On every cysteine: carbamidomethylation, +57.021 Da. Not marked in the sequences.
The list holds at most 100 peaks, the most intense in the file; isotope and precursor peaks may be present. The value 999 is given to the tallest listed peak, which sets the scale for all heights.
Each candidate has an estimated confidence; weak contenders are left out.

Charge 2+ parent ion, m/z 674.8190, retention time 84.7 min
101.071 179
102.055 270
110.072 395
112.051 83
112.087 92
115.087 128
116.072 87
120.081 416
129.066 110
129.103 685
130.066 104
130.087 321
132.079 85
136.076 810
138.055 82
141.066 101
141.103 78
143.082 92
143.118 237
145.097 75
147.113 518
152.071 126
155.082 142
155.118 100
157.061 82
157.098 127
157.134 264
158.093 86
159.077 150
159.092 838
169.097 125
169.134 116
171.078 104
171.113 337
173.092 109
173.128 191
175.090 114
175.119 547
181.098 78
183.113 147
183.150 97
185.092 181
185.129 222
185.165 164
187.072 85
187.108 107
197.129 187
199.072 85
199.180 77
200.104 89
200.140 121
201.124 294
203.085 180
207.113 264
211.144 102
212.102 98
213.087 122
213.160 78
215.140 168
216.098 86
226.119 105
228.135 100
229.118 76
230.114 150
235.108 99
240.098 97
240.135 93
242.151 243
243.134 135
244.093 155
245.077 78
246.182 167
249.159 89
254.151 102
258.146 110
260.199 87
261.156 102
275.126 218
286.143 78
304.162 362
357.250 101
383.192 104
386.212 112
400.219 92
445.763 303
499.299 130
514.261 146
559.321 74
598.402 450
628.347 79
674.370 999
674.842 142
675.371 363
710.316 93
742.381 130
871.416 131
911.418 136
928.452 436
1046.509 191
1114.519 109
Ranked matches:
1. YAWGENELRPN - almost certain, 99%
Calculated mass: 1347.6208 Da
Backbone bonds with an ion: 8 of 10
Organism: Caenorhabditis elegans
Specificity: one end was not made by the enzyme
Order not fixed by the main ion series: Y1-A2, P10-N11
Fragment matches:
102.055 imm E
112.087 imm R-NH3
136.076 imm Y
159.092 imm W
207.113 a2
212.102 y2-H2O
213.087 y2-NH3
230.114 y2
235.108 b2
386.212 y3
499.299 y4
628.347 y5
742.381 y6
871.416 y7
911.418 y8-NH3
928.452 y8
1114.519 y9

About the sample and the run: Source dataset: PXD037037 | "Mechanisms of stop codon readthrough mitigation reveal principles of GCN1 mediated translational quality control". The study covers Caenorhabditis elegans and Homo sapiens. Protease for the digest: trypsin. Spectra from Q Exactive HF, fragmentation method HCD.